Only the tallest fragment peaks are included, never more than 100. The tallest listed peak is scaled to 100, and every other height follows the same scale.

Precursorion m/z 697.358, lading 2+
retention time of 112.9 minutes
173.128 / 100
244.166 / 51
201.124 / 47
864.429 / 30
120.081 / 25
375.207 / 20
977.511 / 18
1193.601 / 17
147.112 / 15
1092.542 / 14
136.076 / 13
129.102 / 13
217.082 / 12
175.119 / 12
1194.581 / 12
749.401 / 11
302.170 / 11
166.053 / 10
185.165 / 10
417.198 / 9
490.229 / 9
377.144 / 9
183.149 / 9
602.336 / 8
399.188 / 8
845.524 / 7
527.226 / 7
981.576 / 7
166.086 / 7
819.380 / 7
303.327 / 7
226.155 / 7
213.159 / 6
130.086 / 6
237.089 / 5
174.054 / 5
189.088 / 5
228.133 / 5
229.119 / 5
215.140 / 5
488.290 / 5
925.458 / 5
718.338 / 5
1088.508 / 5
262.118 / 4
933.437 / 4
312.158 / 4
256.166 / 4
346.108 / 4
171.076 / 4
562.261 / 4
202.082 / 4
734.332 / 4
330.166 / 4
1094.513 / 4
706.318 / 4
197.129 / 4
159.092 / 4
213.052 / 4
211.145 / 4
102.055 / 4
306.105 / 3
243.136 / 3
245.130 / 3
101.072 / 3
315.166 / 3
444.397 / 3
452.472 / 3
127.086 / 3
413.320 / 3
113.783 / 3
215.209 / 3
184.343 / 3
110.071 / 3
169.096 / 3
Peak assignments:
147.112 → y1 +K
244.166 → y2 +P
375.207 → y3 +M
488.290 → y4 +I
602.336 → y5 +N
749.401 → y6 +F
864.429 → y7 +D
977.511 → y8 +I
1092.542 → y9 +D
1193.601 → y10 +T
201.124 → b2 +SL
302.170 → b3 +T
417.198 → b4 +D
129.102 → y1-H2O
130.086 → y1-NH3
226.155 → y2-H2O
399.188 → b4-H2O
173.128 → a2
189.088 → internal-TD-CO
197.129 → internal-LT-H2O
215.140 → internal-LT
217.082 → internal-TD
228.133 → internal-NI
229.119 → internal-DI
245.130 → internal-IM
262.118 → internal-FN
312.158 → internal-LTD-H2O
330.166 → internal-LTD
377.144 → internal-DFN
490.229 → internal-IDFN
120.081 → immonium F
Possible peptides:
* SLTDIDFNIMPK (very high, 99%)
Chemical formula: C62H100N14O20S; Explained intensity: 68%; Cleavages seen: 10 of 11; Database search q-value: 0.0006; Observed mass: 1392.701 Da; Specificity: one end was not made by the enzyme

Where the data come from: Proteins were cut into peptides with trypsin. The technique used to fragment the peptides was HCD.